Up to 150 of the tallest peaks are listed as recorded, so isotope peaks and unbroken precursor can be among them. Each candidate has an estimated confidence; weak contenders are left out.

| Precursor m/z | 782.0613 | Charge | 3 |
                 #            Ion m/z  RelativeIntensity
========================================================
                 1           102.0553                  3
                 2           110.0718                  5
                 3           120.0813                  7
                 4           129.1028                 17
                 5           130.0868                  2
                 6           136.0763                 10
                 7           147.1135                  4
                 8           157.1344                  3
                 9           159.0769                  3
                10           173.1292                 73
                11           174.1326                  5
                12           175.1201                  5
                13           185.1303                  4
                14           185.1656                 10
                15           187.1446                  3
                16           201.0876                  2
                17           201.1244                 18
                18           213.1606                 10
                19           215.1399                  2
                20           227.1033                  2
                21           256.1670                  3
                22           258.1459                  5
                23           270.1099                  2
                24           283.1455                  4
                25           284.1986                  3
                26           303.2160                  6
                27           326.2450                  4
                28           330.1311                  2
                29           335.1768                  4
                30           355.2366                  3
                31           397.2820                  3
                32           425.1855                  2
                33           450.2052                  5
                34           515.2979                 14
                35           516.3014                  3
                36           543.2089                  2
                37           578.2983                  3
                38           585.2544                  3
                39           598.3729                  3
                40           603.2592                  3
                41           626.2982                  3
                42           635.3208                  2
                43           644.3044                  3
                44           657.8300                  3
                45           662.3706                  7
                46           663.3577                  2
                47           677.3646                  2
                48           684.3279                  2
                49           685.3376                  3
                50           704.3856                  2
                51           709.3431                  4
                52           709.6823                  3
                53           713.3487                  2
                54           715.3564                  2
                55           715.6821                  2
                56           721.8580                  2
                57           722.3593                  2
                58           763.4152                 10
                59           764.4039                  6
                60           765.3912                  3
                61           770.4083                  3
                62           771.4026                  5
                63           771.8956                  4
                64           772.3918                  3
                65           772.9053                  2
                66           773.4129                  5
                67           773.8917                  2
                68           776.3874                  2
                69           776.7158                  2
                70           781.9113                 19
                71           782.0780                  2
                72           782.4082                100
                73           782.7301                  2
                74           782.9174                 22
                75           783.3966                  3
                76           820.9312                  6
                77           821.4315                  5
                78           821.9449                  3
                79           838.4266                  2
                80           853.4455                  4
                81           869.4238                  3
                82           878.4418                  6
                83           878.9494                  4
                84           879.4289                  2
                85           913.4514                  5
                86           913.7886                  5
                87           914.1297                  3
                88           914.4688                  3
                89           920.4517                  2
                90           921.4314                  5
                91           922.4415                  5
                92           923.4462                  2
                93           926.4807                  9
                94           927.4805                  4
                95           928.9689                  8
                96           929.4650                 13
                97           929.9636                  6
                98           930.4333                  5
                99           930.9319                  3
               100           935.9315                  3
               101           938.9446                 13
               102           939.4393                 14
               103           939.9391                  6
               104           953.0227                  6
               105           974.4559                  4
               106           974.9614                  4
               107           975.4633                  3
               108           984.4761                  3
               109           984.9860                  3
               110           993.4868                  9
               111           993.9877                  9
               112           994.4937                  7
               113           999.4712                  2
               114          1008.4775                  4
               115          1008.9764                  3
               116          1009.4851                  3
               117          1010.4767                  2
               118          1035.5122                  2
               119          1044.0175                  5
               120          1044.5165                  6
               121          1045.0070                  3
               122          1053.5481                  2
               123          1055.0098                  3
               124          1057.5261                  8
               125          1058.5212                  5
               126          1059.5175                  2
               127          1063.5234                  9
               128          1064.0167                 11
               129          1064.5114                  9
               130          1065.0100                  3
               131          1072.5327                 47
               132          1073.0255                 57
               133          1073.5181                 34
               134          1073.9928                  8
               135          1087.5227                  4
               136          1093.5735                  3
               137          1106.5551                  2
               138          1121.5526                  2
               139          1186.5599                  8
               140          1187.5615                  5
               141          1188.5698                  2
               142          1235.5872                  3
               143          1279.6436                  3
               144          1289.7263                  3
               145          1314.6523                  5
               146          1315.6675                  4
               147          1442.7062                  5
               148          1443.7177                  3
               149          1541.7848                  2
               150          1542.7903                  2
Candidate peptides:
* SIGTETDVVQKEMYTFPDRK (almost certain, 99%)
Molecular formula: C102H162N26O35S | Calculated monoisotopic mass: 2343.1417 Da | Error: +8.7 ppm | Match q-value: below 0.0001 | Protein's organism: Nitratidesulfovibrio vulgaris | Precursor neutral mass: 2343.162 Da | Order taken from the database: S1-I2, P17-D18
What each peak is: immonium E 102.06 | immonium F 120.08 | y1-H2O 129.10 | y1-NH3 130.09 | immonium Y 136.08 | y1 147.11 | internal-GT 159.08 | a2 173.13 | a2 isotope 174.13 | b2 201.12 | b3 258.15 | y2 303.22 | y4 515.30 | y4 isotope 516.30 | b12-H2O^2+ 635.32 | y10^2+ 657.83 | y5 662.37 | y11-NH3^2+ 713.35 | y18^3+ 715.36 | y11^2+ 721.86 | y11^2+ isotope 722.36 | y6 763.42 | y12^2+ 771.40 | precursor-NH3^3+ 776.39 | precursor-NH3^3+ isotope 776.72 | y13^2+ 820.93 | y13^2+ isotope 821.43 | y14-H2O^2+ 869.42 | y14^2+ 878.44 | y14^2+ isotope 878.95 | y15-NH3^2+ 920.45 | y7 926.48 | y7 isotope 927.48 | y15^2+ 928.97 | y15^2+ isotope 929.47 | y15^2+ 2nd isotope 929.96 | y16-H2O^2+ 984.48 | y16-H2O^2+ isotope 984.99 | y16^2+ 993.49 | y16^2+ isotope 993.99 | y16^2+ 2nd isotope 994.49 | y17-NH3^2+ 1035.51 | y17^2+ 1044.02 | y17^2+ isotope 1044.52 | y8 1057.53 | y8 isotope 1058.52 | y8 2nd isotope 1059.52 | y18-H2O^2+ 1063.52 | y18-H2O^2+ isotope 1064.02 | y18-H2O^2+ 2nd isotope 1064.51 | y18-H2O^2+ 3rd isotope 1065.01 | y18^2+ 1072.53 | y18^2+ isotope 1073.03 | y18^2+ 2nd isotope 1073.52 | y9 1186.56 | y9 isotope 1187.56 | y9 2nd isotope 1188.57 | y10 1314.65 | y11 1442.71 | y11 isotope 1443.72 | y12 1541.78 | y12 isotope 1542.79

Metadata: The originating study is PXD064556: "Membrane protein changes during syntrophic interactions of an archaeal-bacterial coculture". Species listed for the study: Nitratidesulfovibrio vulgaris str. Hildenborough and Methanococcus maripaludis S2. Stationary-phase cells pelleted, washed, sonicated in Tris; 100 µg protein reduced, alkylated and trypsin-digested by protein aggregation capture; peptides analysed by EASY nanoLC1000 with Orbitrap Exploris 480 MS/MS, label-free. Experimental condition: material: whole cells; medium: CCMA medium, anaerobic, 37 °C; time: stationary phase. Digested with trypsin. Tandem mass spectra were obtained on Orbitrap Exploris 480 by means of HCD fragmentation.